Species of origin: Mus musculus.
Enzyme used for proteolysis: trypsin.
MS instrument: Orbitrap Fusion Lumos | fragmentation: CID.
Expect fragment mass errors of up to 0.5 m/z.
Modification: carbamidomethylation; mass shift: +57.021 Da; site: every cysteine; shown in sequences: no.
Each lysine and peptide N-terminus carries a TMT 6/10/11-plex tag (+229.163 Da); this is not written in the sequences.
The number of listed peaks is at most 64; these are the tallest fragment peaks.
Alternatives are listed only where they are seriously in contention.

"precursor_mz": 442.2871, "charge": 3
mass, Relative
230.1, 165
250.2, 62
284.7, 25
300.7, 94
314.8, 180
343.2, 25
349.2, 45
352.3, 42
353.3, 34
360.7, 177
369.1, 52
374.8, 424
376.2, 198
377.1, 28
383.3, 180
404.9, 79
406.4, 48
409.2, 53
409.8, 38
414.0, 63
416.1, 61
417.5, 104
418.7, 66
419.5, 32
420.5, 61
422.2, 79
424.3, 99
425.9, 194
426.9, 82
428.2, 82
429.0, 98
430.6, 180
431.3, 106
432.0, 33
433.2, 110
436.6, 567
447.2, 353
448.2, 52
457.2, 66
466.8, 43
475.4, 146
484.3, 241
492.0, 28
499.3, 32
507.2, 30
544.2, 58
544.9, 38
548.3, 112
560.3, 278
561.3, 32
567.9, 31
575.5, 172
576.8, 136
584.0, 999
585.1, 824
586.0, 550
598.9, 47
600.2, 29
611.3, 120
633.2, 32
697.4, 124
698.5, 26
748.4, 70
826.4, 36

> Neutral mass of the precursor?
1323.839 Da, where the mass equals 3 times (m/z − 1.00728).

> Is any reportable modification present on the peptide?
No, there is none to report.

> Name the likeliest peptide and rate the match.
LREHLAK
Estimated probability: 99%
Also possible: none close

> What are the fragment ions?
436.6: prec-H2O+++; 447.2: y2; 560.3: y3; 376.2: y1; 383.3: b4++; 314.8: b3++; 475.4: b6++; 697.4: y4; 611.3: b3-NH3; 448.2: y2 iso1; 349.2: y4++; 826.4: y5; 499.3: b2; 561.3: y3 iso1; 377.1: y1 iso1; 698.5: y4 iso1; 343.2: b1

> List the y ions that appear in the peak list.
y1, y2, y3, y4 and y5.

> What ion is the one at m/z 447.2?
The peak at m/z 447.2 comes from y2, that is, the last 2 residues (AK), charge 1+.